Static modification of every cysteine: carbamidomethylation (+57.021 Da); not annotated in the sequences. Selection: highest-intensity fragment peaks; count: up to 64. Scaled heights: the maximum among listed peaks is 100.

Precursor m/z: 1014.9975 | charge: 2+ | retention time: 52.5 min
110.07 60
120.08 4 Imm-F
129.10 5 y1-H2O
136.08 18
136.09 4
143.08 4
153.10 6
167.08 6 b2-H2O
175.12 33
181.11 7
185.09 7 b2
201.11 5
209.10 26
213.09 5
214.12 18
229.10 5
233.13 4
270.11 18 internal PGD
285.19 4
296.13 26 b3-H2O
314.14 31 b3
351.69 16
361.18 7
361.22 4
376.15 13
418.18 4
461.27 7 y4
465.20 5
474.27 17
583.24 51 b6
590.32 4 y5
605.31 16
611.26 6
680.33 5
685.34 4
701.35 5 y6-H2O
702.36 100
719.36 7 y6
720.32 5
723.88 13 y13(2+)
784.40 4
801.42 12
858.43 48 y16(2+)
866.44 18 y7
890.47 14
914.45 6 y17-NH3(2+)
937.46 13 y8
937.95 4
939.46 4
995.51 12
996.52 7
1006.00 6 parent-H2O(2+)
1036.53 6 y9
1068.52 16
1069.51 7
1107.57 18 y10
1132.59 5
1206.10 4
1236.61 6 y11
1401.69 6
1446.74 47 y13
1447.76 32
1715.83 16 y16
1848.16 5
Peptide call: PSEPGDPLEAVAFEEKEGK
Conf.: 99%
Lower-ranked matches: none
Modifications: none; Formula: C89H137N21O33; Calculated mass: 2027.9688 Da; Mass error: +5.8 ppm; Species: Homo sapiens; Stretches of unproven order: P1-S2, P4-D6, P7-L8, K16-K19

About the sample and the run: The sample was obtained from Homo sapiens. Fragmented using HCD.